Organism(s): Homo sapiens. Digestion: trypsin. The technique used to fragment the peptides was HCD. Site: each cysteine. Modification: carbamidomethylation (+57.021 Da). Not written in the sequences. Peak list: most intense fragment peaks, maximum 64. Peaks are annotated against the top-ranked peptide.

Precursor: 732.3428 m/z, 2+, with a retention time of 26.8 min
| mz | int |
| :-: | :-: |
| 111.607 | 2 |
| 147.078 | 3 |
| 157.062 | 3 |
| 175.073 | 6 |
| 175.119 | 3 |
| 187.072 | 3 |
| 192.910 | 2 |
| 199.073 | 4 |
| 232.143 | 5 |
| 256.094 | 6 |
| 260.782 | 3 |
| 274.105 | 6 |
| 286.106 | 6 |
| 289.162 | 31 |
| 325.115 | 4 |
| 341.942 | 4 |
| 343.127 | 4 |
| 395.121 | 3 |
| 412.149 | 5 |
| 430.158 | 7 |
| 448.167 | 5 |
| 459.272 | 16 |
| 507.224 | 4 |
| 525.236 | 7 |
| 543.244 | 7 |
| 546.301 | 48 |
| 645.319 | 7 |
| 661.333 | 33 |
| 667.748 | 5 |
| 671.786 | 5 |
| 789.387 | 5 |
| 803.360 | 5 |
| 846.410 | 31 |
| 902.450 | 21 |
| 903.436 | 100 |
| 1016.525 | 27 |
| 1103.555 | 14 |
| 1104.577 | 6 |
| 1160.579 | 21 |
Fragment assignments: 175.119 y1, 232.143 y2, 289.162 y3, 459.272 y5, 546.301 y6, 661.333 y7, 789.387 y8, 846.410 y9, 903.436 y10, 1016.525 y11, 1103.555 y12, 1160.579 y13, 645.319 y14(2+), 175.073 b2, 448.167 b5, 803.360 b9, 157.062 b2-H2O, 286.106 b3-H2O, 343.127 b4-H2O, 430.158 b5-H2O, 543.244 b6-H2O, 147.078 a2, 187.072 int. EG, 256.094 int. SEG-H2O, 274.105 int. SEG
Sequence: SSEGSLGGQN[+0.9840]SGIGGR
Assignment confidence: almost certain, 99%
Close rivals: none
Modified residues: deamidation on N10
Formula: C56H94N20O26
Protein: LIM domain-containing protein 1 (LIMD1, Q9UGP4)
Location: 239-254
Protein's organism: Homo sapiens
Precursor neutral mass: 1462.671 Da
Residues whose order the peaks leave open: G12-I13